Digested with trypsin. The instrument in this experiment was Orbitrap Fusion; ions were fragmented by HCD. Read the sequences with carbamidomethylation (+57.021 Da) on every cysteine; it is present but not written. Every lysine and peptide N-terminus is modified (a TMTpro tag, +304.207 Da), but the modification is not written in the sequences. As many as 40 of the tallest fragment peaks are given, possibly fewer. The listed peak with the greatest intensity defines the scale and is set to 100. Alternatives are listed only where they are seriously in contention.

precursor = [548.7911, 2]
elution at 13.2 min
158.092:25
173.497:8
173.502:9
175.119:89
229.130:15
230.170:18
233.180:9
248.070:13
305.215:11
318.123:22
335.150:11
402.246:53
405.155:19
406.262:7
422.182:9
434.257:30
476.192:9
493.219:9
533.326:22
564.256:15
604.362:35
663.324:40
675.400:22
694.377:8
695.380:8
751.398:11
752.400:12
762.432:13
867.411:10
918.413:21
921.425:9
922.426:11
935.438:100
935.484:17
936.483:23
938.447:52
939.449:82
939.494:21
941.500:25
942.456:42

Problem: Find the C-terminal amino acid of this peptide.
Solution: Arginine, symbol R.

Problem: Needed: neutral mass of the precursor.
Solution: By the relation M = (m/z − 1.00728) × 2, M is 1095.568 Da.

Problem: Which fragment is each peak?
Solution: 175.12 [y1 +R], 335.15 [y2 +C], 422.18 [y3 +S], 493.22 [y4 +A], 564.26 [y5 +A], 663.32 [y6 +V], 434.26 [b1 +E], 533.33 [b2 +V], 604.36 [b3 +A], 675.40 [b4 +A], 762.43 [b5 +S], 158.09 [y1-17], 318.12 [y2-17], 405.16 [y3-17], 476.19 [y4-17], 406.26 [a1], 305.22 [cleaved tag]

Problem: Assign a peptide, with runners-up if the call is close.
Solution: EVAASCR
Confidence: 0.99

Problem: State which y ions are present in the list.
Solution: y1, y2, y3, y4, y5 and y6.